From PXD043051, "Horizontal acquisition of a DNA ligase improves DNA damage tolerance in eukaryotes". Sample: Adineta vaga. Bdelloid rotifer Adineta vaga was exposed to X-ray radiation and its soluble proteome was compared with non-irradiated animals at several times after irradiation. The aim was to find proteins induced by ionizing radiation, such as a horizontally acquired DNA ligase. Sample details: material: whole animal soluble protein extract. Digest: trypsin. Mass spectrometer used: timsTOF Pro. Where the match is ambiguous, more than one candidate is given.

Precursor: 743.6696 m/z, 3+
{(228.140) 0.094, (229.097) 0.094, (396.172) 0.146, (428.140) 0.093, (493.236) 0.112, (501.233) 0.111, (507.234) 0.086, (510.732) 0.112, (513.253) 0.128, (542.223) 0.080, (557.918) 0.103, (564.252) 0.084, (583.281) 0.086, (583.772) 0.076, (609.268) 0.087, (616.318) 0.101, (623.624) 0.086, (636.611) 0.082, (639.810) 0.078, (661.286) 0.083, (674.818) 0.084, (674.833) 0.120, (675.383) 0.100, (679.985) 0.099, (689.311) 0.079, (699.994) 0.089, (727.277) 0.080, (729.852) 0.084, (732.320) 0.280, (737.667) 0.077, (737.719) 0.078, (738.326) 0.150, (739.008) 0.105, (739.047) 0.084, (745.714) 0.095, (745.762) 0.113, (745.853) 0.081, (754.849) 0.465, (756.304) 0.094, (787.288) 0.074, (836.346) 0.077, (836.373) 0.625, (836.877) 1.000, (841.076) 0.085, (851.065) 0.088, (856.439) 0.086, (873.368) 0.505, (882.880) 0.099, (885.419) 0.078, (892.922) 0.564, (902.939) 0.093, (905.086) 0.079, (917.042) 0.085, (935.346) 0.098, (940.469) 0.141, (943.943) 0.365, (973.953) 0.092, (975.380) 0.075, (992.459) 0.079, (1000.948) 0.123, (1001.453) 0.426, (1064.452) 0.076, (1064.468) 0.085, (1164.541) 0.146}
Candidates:
* NNDTIYC[Propionamide]AVYKPNDEQDR	weak, 40%
* none of these	weak, 60%
Fragment matches:
b2 229.097
b4-NH3 428.140
y8++ 501.233
precursor-H2O+++ 737.667
y12-H2O++ 745.853
y12++ 754.849
y13++ 836.373
y13++ isotope 836.877
y7 873.368
y14++ 892.922
y16-NH3++ 992.459
y16++ 1000.948
y8 1001.453
y9 1164.541